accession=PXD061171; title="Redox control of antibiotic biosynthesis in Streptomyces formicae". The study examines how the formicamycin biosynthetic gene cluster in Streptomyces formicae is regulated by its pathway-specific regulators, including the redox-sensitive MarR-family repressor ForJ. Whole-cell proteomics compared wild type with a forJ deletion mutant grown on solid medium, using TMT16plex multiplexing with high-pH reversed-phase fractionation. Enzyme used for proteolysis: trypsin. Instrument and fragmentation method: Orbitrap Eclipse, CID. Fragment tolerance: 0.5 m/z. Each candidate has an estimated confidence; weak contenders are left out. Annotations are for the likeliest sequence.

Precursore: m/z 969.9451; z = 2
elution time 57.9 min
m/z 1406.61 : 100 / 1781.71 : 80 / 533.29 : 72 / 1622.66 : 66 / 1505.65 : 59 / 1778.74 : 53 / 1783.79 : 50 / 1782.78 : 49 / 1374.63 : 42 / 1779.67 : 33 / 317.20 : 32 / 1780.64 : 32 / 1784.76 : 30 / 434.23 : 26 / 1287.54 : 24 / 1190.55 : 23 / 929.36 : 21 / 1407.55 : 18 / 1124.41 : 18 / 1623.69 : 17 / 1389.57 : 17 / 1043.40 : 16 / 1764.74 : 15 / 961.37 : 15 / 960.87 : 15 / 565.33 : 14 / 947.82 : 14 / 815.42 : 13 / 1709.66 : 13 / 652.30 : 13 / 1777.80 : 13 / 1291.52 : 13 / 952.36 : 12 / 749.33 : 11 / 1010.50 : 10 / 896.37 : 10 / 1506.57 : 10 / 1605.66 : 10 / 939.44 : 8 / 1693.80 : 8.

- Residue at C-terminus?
  Arginine, R.

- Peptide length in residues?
  14 residues long.

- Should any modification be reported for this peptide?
  Yes. To be listed: a TMTpro tag on the N-terminus.

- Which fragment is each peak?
  317.20: y3; 434.23: b1; 533.29: y5; 565.33: b2; 652.30: b3; 749.33: y7; 815.42: b4; 896.37: y8; 929.36: b5; 960.87: precursor-H2O++; 1010.50: y9; 1043.40: b6; 1124.41: y10; 1190.55: b7; 1287.54: y11; 1291.52: b8; 1374.63: y12; 1389.57: b9-NH3; 1406.61: b9; 1407.55: b9 M+1; 1505.65: y13; 1506.57: y13 M+1; 1605.66: b11-NH3; 1622.66: b11; 1623.69: b11 M+1; 1693.80: b12; 1764.74: b13

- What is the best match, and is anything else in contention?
  (tmtpro)-EMSYNNFTDTDAAR
Assignment confidence: confident